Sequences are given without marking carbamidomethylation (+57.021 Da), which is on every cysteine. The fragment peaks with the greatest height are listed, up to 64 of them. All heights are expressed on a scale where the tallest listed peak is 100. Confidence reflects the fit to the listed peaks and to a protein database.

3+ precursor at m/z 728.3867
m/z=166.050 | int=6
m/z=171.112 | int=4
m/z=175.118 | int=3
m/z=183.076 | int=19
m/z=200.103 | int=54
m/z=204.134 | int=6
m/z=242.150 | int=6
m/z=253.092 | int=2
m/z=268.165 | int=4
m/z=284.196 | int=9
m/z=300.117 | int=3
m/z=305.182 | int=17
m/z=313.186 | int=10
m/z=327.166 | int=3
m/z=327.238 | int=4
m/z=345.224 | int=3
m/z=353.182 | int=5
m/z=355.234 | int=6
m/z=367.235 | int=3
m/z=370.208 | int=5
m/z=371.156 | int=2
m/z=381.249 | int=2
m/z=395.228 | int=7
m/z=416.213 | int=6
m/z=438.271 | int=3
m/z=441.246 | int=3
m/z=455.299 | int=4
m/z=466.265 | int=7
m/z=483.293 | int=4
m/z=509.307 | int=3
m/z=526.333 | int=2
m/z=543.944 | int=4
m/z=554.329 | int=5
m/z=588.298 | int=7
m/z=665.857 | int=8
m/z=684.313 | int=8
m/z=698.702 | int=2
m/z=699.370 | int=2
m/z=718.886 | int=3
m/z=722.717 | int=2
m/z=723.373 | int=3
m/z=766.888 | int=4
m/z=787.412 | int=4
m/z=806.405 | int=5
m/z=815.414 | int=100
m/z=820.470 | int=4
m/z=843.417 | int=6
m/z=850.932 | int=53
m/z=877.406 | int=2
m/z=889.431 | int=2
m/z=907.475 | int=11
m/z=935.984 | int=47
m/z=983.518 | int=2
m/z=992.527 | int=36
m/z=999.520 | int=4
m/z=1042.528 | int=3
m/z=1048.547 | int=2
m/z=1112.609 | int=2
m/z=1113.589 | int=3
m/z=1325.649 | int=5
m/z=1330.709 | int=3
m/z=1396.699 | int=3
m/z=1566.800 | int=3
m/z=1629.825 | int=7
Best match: AQLGLAPSDAFIRPSAPADTGK
Estimated probability: 99%
Alternatives: none in contention
Modified residues: none
Elemental formula: C96H155N27O31
Calculated mass: 2182.1382 Da
Matched intensity: 83%
Backbone bonds with an ion: 14 of 21
Order not shown by the fragments: A1-Q2, A10-F11, P14-A16, P17-D19, G21-K22
Fragment matches: 171.112 (int. LG) | 183.076 (b2-NH3) | 200.103 (b2) | 204.134 (y2) | 242.150 (int. QL) | 284.196 (int. LGL) | 300.117 (int. PSD) | 305.182 (y3) | 313.186 (b3) | 327.166 (int. SAPA) | 353.182 (b4-NH3) | 355.234 (int. LGLA) | 370.208 (b4) | 371.156 (int. APSD) | 455.299 (a5) | 466.265 (b5-NH3) | 483.293 (b5) | 526.333 (a6) | 554.329 (b6) | 588.298 (y6) | 665.857 (y13++) | 722.717 (p-NH3+++) | 723.373 (y14++) | 766.888 (y15++) | 806.405 (y16-H2O++) | 815.414 (y16++) | 843.417 (y9) | 850.932 (y17++) | 907.475 (y18++) | 935.984 (y19++) | 983.518 (y20-H2O++) | 992.527 (y20++) | 999.520 (y10) | 1112.609 (y11) | 1330.709 (y13) | 1629.825 (y16)

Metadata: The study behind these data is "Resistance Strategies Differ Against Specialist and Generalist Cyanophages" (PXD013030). Sample details: organism: Synechococcus; treatment: cyanophage infection. Proteolysis: trypsin. The mass spectrometer used was Q Exactive, with HCD as the fragmentation method.